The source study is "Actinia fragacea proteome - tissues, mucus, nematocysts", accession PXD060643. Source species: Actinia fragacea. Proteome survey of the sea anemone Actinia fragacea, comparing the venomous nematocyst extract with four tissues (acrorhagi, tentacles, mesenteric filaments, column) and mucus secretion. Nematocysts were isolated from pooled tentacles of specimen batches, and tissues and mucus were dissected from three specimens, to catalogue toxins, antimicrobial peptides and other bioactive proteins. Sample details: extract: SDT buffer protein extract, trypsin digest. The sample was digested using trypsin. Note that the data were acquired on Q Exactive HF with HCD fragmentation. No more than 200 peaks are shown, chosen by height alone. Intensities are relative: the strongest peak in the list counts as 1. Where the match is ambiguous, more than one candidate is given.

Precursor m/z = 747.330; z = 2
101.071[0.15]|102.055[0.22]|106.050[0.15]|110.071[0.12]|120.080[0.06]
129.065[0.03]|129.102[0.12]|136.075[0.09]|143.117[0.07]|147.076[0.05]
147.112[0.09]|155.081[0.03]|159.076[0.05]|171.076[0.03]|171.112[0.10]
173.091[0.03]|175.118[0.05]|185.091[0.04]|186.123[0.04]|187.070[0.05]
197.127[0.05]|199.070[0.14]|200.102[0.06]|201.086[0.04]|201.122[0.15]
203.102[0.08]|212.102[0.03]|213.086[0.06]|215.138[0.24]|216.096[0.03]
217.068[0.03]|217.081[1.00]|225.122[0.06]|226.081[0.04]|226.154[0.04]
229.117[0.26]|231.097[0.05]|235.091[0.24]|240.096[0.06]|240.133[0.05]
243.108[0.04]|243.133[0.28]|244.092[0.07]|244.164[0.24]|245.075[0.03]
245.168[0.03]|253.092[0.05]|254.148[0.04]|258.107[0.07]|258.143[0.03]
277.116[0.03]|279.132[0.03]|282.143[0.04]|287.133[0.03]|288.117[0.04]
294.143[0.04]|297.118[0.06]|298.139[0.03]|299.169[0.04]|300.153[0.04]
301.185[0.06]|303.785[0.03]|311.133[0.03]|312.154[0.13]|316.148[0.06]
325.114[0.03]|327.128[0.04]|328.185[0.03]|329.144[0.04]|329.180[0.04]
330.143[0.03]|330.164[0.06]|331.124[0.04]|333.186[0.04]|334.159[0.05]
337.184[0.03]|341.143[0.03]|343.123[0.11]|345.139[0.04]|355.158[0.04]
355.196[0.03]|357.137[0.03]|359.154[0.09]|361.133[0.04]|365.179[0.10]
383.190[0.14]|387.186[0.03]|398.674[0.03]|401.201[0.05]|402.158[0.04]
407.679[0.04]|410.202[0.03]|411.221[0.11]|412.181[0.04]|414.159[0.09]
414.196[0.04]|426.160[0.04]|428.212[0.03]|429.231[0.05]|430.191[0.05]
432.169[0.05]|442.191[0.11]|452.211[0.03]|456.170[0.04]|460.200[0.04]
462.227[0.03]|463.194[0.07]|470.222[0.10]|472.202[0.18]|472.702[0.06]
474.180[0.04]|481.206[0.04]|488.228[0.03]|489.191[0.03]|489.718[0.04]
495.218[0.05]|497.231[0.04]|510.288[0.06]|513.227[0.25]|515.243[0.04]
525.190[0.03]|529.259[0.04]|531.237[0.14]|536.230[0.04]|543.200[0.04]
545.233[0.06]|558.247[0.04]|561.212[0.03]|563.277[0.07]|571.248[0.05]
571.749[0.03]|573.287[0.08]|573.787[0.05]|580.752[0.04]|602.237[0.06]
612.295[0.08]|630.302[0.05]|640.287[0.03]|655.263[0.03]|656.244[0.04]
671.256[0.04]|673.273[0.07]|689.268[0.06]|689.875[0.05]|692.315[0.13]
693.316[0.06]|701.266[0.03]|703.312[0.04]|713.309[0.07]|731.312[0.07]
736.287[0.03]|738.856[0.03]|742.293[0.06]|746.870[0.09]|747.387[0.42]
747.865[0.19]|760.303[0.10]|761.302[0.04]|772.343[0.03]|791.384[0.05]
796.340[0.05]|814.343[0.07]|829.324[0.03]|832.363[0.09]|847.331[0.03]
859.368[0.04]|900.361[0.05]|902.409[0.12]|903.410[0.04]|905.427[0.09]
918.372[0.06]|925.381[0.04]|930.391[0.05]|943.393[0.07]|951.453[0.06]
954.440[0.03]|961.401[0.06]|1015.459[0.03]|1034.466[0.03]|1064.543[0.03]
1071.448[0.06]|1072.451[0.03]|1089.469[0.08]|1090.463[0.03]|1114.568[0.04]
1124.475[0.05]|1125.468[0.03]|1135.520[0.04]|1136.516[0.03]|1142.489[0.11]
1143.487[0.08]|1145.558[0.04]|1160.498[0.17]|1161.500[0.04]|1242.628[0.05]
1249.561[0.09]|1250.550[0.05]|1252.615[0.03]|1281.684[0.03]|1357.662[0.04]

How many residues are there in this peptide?
Length: 15 residues.

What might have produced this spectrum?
{"ELSASN[Deamidated]GATEQAVES": 0.95}

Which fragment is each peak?
y1+: 106.050
y2+: 235.091
y3+: 334.159
b2+: 243.133
b3+: 330.164
b4+: 401.201
b5+: 488.228
b8+: 731.312
b9+: 832.363
b10+: 961.401
b11+: 1089.469
b12+: 1160.498
y2-H2O+: 217.081
y3-H2O+: 316.148
y4-H2O+: 387.186
y5-H2O+: 515.243
b2-H2O+: 225.122
b3-H2O+: 312.154
b4-H2O+: 383.190
b5-H2O+: 470.222
b8-H2O+: 713.309
b10-H2O+: 943.393
b11-H2O+: 1071.448
b12-H2O+: 1142.489
a1+: 102.055
a2+: 215.138
int N[Deamidated]GA: 244.092
int AVE-H2O: 282.143
int QAV: 299.169
int AVE: 300.153
int EQA-H2O: 311.133
int EQA: 329.144
int ASN[Deamidated]G: 331.124
int TEQ-H2O: 341.143
int N[Deamidated]GAT: 345.139
int TEQ: 359.154
int SASN[Deamidated]: 361.133
int EQAV: 428.212
int ATEQ: 430.191
Q immonium: 101.071
b11-H2O+ isotope: 1072.451
b11+ isotope: 1090.463
b12-H2O+ isotope: 1143.487
b12+ isotope: 1161.500

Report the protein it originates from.
Neurofilament heavy polypeptide-like (LOC116292347, A0A6P8HI19, Actinia tenebrosa), residues 125 to 139.

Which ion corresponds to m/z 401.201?
Identity of m/z 401.201: b4+ - the first 4 residues (ELSA), charge 1+.

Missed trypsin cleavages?
No missed sites.

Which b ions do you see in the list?
b2, b3, b4, b5, b8, b9, b10, b11 and b12.